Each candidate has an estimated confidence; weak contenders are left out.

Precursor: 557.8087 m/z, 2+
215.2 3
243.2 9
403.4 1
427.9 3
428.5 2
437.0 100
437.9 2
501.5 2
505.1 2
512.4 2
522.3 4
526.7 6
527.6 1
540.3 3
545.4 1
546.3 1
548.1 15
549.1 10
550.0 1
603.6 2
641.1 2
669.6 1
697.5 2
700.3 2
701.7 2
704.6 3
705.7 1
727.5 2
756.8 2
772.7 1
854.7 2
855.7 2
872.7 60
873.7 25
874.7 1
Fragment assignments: {"437.0": "y8++", "872.7": "y8", "873.7": "y8 isotope", "243.2": "b2", "215.2": "a2", "704.6": "y6", "603.6": "y5", "501.5": "y9++", "705.7": "y6 isotope"}
Proposed sequence: IEPATSIVER [0.99]
PTMs: none
Elemental formula: C48H83N13O17
Error: -0.1 ppm
Intensity explained: 74%
Bond coverage: 4 of 9
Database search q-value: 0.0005
Species: Selaginella moellendorffii
Stretches of unproven order: P3-A4, S6-R10

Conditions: The sample analysed here came from Selaginella moellendorffii. Conditions of this sample: run type: fraction series; material: green tissue; extract: native protein extract, size exclusion chromatography; fraction: SEC fraction 20. Enzymatic digestion was performed using trypsin. Mass spectrometer: Orbitrap Fusion Lumos. Low-resolution MS/MS; allow 0.5 m/z on fragment masses.